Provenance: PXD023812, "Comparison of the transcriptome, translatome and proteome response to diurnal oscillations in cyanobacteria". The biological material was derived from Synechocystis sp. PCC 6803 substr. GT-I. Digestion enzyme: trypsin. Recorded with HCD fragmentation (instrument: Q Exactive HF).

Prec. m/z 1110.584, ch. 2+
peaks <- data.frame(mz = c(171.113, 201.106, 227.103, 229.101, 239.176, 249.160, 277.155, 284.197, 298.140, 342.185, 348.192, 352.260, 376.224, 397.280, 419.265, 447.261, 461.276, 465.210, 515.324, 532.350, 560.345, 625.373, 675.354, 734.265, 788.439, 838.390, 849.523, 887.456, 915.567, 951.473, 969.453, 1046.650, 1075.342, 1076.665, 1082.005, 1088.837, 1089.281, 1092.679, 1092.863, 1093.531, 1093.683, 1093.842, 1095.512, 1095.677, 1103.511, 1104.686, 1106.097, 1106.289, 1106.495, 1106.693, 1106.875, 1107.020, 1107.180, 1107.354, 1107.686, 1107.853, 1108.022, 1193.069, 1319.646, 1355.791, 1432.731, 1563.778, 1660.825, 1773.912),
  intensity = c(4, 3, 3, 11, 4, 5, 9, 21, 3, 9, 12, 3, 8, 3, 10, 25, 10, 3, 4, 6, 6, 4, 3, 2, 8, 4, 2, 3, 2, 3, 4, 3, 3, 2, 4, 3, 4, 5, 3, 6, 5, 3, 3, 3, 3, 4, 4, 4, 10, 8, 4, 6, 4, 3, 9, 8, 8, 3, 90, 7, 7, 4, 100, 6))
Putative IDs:
1. VAIYLPMIPEAAITMLAC(+57.02)SR | confident
Modified residues: carbamidomethylation on C18
Molecular formula: C99H166N24O27S3
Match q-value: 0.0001
Source protein: Acetyl-coenzyme A synthetase (acsA, Q55404)
Position in protein: 141-160
Organism: Synechocystis sp.
Observed mass: 2219.153 Da
Order not shown by the fragments: V1-A2, P9-A12, T14-R20
Annotation: 171.11 = b2, 201.11 = internal-PM-CO, 227.10 = internal-PE, 229.10 = internal-PM, 249.16 = internal-IY-CO, 277.16 = internal-IY, 284.20 = b3, 298.14 = internal-PEA, 342.19 = internal-LPM, 348.19 = internal-AIY, 419.27 = a4, 447.26 = b4, 461.28 = internal-AIYL, 532.35 = a5, 560.35 = b5, 788.44 = b7, 838.39 = y7, 887.46 = y16 2+, 951.47 = y8, 1319.65 = y12, 1432.73 = y13, 1563.78 = y14, 1660.83 = y15, 1773.91 = y16